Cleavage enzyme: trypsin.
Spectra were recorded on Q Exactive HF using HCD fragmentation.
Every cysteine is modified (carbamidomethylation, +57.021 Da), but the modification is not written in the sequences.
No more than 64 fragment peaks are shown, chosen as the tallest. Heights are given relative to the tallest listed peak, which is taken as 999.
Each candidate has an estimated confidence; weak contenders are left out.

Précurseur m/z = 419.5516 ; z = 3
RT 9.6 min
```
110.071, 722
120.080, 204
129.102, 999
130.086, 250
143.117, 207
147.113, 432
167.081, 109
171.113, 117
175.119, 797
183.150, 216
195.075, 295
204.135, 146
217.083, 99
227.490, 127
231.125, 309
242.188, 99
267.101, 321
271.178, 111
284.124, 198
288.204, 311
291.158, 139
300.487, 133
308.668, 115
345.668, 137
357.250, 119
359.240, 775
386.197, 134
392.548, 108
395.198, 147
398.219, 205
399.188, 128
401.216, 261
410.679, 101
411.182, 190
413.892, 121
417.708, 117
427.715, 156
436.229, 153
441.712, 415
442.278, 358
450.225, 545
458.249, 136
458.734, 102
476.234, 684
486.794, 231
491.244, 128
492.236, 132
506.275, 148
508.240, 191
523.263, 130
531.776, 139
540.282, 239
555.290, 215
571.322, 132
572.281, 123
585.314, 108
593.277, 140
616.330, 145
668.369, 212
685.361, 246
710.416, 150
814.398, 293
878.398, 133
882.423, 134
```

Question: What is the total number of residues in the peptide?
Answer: Residues: 10.

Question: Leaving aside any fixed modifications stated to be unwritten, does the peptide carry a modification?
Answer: Yes. What should be reported: oxidation on M7.

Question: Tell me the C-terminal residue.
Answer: That is arginine (R).

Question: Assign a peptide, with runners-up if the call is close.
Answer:
1. LKHENEM(ox)ALR [99%]

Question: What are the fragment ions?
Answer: y_1+ at 175.119; y_2+ at 288.204; y_3+ at 359.240; y_4+ at 506.275; y_7+ at 878.398; y_8++ at 508.240; y_9++ at 572.281; b_2+ at 242.188; y_2-NH3+ at 271.178; y_4-CH4SO+ at 442.278; y_5-CH4SO+ at 571.322; y_6-CH4SO+ at 685.361; y_8-CH4SO++ at 476.234; y_9-CH4SO++ at 540.282; p-CH4SO+++ at 398.219; imm(H) at 110.071